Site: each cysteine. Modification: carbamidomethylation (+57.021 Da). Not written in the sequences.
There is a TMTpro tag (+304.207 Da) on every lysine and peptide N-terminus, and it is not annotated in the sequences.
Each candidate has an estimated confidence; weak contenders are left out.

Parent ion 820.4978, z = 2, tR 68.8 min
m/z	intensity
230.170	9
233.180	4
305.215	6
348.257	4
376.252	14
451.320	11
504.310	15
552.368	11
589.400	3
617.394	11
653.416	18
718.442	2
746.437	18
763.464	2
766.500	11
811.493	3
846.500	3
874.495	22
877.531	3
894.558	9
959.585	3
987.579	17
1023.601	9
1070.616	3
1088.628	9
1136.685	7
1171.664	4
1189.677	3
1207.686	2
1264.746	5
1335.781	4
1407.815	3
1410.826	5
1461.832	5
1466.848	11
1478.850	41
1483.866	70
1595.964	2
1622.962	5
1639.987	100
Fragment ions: {"tag ion": 305.215, "a1": 348.257, "b1": 376.252, "y1": 451.320, "b2": 504.310, "y2": 552.368, "a3": 589.400, "b3": 617.394, "y3": 653.416, "a4": 718.442, "b4": 746.437, "y4": 766.500, "p-H2O^2": 811.493, "a5": 846.500, "b5": 874.495, "y5-NH3": 877.531, "y5": 894.558, "a6": 959.585, "b6": 987.579, "y6": 1023.601, "b7-H2O": 1070.616, "b7": 1088.628, "y7": 1136.685, "b8-H2O": 1171.664, "b8": 1189.677, "y8": 1264.746, "p": 1639.987}
Possible identities:
- AQLEQLTTK (confidence 0.99)
Modified residues: only the fixed ones
Calculated mass: 1638.9802 Da
Error: +0.5 ppm
Intensity explained: 67%
Source protein: Retinaldehyde-binding protein 1 (Rlbp1, A6JC48)
Protein positions: 20-28
Measured neutral mass: 1638.981 Da
Residues the ladder does not order: none

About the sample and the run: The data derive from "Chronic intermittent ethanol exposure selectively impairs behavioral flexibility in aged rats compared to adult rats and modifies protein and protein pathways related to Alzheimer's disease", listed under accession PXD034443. Sample organism: Rattus norvegicus. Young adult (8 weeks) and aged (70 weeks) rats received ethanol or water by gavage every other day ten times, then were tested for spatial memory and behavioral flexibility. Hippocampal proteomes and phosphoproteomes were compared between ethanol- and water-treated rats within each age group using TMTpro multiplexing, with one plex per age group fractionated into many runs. Sample conditions: material: hippocampus; time: young adult (8 weeks old at start); tmt mix: ethanol gavage and water gavage rats; fraction: 7. The protease here was trypsin. Data acquired on Q Exactive HF.